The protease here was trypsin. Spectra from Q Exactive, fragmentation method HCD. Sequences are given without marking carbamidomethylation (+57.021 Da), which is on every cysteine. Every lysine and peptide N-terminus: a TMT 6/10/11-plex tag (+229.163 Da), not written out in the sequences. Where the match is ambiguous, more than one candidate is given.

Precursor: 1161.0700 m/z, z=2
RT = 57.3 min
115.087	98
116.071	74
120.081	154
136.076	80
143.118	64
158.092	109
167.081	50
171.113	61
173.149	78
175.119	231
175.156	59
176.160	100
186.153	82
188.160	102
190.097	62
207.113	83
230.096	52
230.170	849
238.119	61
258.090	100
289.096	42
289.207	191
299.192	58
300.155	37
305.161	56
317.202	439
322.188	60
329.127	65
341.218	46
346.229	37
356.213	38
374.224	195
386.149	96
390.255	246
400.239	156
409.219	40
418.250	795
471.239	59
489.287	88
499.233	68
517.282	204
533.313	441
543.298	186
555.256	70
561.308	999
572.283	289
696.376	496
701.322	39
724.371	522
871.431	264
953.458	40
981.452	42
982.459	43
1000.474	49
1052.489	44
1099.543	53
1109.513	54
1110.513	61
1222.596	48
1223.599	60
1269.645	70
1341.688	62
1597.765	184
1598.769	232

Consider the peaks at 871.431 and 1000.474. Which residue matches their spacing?
A residue mass of 129.043, that of glutamate (E), matches the observed gap of 129.043.

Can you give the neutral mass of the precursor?
2320.125 Da; that is (m/z − 1.00728) times 2.

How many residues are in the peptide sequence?
The peptide has 18 residues.

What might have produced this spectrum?
STE(me)YPCAGLVEGLEYSFR
Match confidence: high, 90%

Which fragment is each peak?
175.119 [y1], 322.188 [y2], 409.219 [y3], 572.283 [y4], 701.322 [y5], 871.431 [y7], 1000.474 [y8], 1099.543 [y9], 1269.645 [y11], 1597.765 [y14], 317.202 [b1], 418.250 [b2], 561.308 [b3], 724.371 [b4], 981.452 [b6], 1052.489 [b7], 1109.513 [b8], 1222.596 [b9], 158.092 [y1-17], 305.161 [y2-17], 555.256 [y4-17], 982.459 [y8-18], 400.239 [b2-18], 543.298 [b3-18], 289.207 [a1], 390.255 [a2], 533.313 [a3], 696.376 [a4], 953.458 [a6], 143.118 [internal GL-28], 171.113 [internal GL], 230.096 [internal PC-28], 258.090 [internal PC], 289.096 [internal CAG], 300.155 [internal EGL], 329.127 [internal PCA], 341.218 [internal AGLV], 386.149 [internal PCAG], 499.233 [internal PCAGL], 120.081 [imm. F], 136.076 [imm. Y], 230.170 [whole tag], 1110.513 [b8 isotope], 1223.599 [b9 isotope], 1598.769 [y14 isotope]

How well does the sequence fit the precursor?
The mass error is +0.3 ppm, as the calculated m/z is 1161.0697.

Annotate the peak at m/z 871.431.
m/z 871.431 is due to y7, that is, the last 7 residues (GLEYSFR), charge 1+.

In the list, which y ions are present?
y1, y2, y3, y4, y5, y7, y8, y9, y11 and y14.